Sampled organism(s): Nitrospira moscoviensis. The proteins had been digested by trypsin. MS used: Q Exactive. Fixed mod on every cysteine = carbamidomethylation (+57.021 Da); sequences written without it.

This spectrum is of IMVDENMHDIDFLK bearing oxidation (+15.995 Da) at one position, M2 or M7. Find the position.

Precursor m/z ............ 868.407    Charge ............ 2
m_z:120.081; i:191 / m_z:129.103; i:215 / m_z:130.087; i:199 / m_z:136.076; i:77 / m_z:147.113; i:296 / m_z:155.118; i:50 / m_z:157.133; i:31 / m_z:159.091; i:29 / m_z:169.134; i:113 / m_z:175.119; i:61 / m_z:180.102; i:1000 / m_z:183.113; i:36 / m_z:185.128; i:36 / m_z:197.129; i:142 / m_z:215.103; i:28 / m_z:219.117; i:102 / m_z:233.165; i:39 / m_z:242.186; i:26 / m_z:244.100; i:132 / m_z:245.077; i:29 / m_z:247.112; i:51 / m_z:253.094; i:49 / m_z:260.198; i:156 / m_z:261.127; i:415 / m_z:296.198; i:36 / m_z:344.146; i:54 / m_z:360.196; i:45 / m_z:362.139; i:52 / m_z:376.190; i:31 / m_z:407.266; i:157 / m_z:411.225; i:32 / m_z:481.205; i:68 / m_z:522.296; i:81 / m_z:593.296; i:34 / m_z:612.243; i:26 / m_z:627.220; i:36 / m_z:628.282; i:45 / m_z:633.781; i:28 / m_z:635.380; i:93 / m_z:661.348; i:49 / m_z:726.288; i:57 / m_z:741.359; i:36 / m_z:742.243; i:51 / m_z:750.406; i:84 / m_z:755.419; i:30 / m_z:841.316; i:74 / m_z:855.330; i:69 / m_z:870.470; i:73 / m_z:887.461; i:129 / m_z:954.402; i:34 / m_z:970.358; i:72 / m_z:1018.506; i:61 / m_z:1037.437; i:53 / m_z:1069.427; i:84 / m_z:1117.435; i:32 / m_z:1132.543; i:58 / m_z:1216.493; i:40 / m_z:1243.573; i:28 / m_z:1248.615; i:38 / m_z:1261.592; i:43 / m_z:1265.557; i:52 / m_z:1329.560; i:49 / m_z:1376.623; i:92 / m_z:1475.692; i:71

There is a fit between b2 at 261.127, y11 at 1376.623 and y12 at 1475.692 and M2, and none between b2 at 261.127, y11 at 1376.623 and y12 at 1475.692 and M7. M2 carries the modification: IM(ox)VDENMHDIDFLK.

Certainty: confident, 99%
Fragment annotation: 120.081 is imm. F | 129.103 is y1-H2O | 130.087 is y1-NH3 | 147.113 is y1 | 197.129 is b2-CH4SO | 242.186 is y2-H2O | 260.198 is y2 | 261.127 is b2 | 296.198 is b3-CH4SO | 344.146 is int. VDE | 360.196 is b3 | 362.139 is int. M(ox)VD | 376.190 is int. IDF | 407.266 is y3 | 411.225 is b4-CH4SO | 481.205 is int. HDID | 522.296 is y4 | 635.380 is y5 | 750.406 is y6 | 887.461 is y7 | 1018.506 is y8 | 1037.437 is b9-CH4SO | 1132.543 is y9 | 1243.573 is y10-H2O | 1261.592 is y10 | 1265.557 is b11-CH4SO | 1329.560 is b11 | 1376.623 is y11 | 1475.692 is y12